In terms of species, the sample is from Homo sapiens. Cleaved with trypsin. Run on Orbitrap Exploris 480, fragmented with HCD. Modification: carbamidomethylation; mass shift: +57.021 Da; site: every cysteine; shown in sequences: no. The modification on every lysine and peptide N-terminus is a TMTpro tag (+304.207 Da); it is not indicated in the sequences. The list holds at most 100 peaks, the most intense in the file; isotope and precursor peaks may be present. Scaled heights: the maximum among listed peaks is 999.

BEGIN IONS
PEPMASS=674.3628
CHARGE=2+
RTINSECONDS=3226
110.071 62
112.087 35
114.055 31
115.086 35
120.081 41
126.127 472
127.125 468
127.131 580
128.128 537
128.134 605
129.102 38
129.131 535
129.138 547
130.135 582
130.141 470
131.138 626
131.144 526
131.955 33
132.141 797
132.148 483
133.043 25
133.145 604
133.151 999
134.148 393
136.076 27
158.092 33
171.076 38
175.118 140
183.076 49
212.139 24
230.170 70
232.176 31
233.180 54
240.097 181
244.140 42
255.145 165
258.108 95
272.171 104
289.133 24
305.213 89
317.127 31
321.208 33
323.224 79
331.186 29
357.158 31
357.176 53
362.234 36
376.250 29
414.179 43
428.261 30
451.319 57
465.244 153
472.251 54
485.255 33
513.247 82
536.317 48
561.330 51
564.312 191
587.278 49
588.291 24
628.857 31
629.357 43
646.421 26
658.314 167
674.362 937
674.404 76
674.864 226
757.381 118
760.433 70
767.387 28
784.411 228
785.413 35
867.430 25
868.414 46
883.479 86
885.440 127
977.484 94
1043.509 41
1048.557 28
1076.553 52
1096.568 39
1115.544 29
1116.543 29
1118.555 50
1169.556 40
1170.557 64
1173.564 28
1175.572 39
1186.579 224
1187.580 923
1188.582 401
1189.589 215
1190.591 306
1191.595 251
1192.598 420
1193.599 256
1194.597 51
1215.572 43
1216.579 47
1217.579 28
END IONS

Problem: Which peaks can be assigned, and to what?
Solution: 175.118: y1 +R, 272.171: y2 +P, 428.261: y4 +GV, 588.291: y5 +C, 784.411: y7 +PV, 883.479: y8 +V, 465.244: b1 +C, 564.312: b2 +V, 760.433: b4 +PV, 977.484: b6 +CG, 1076.553: b7 +V, 158.092: y1-NH3, 255.145: y2-NH3, 767.387: y7-NH3, 536.317: a2, 1048.557: a7, 674.362: precursor^2+, 317.127: internal VCG, 357.158: internal PVC, 414.179: internal PVCG, 513.247: internal PVCGV, 112.087: immonium R-NH3, 133.043: immonium C(cam), 305.213: cleaved tag, 126.127: reporter ion, 127.125: reporter ion, 127.131: reporter ion, 128.128: reporter ion, 128.134: reporter ion, 129.131: reporter ion, 129.138: reporter ion, 130.135: reporter ion, 130.141: reporter ion, 131.138: reporter ion, 131.144: reporter ion, 132.141: reporter ion, 132.148: reporter ion, 133.145: reporter ion, 133.151: reporter ion, 134.148: reporter ion, 674.864: precursor^2+ iso1, 785.413: y7 iso1

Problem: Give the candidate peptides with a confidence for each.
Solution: CVPVCGVPR
Assignment confidence: high, 99%

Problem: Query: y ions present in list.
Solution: y1, y2, y4, y5, y7 and y8.

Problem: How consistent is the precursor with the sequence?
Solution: The deviation from the calculated m/z of 674.3635 is -1.0 ppm.

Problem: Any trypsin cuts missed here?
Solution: No.

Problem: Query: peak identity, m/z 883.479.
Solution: For m/z 883.479, the assignment is y8: the last 8 residues (VPVCGVPR), charge 1+.